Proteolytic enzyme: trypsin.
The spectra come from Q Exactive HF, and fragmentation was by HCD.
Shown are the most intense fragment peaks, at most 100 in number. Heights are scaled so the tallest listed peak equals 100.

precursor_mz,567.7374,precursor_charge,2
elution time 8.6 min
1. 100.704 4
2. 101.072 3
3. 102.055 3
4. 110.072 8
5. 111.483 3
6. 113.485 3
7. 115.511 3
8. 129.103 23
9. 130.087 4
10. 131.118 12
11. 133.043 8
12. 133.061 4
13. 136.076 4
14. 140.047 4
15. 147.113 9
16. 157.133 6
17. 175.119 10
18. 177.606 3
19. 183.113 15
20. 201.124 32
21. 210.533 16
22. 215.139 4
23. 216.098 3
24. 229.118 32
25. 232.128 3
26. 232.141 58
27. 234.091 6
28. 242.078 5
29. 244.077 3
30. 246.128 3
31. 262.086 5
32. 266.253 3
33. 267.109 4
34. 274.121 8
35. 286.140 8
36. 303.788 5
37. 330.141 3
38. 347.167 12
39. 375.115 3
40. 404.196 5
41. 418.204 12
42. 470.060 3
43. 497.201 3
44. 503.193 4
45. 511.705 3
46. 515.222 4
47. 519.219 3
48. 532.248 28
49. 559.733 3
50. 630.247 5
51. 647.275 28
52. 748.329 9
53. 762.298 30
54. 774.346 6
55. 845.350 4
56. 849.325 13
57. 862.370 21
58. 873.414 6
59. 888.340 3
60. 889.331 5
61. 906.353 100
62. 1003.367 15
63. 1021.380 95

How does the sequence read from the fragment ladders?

Neutral mass 1133.460 Da (precursor m/z 567.7374, 2+).

Start at 19.018 (water plus a proton) and follow the y series from the C-terminus:
y1 175.119: +156.101 = R
y2 232.141: +57.022 = G
y3 347.167: +115.026 = D
y4 418.204: +71.037 = A
y5 532.248: +114.044 = N
y6 647.275: +115.027 = D
y7 762.298: +115.023 = D
y8 849.325: +87.027 = S
y9 906.353: +57.028 = G
y10 1021.380: +115.027 = D
From the final y ion to the full peptide (MH+): 113.09 = L/I

b ions, from the N-terminus, starting at a proton (1.007):
b2 229.118: +228.111 = maybe D + L/I, or E + V, or M + P; order not shown
b3 286.140: +57.022 = G

The sequence assigned to this spectrum is IDGSDDNADGR, and its computed mass is 1133.459 Da. Note that the steps do not separate L from I.

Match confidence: 99%
Assigned peaks: 906.353 (y9); 1021.380 (y10); 232.141 (y2); 201.124 (a2); 229.118 (b2); 762.298 (y7); 647.275 (y6); 532.248 (y5); 1003.367 (y10-H2O); 849.325 (y8); 418.204 (y4); 347.167 (y3); 175.119 (y1); 286.140 (b3); 630.247 (y6-NH3); 889.331 (y9-NH3); 515.222 (y5-NH3); 888.340 (y9-H2O); 375.115 (internal DGSD); 330.141 (y3-NH3)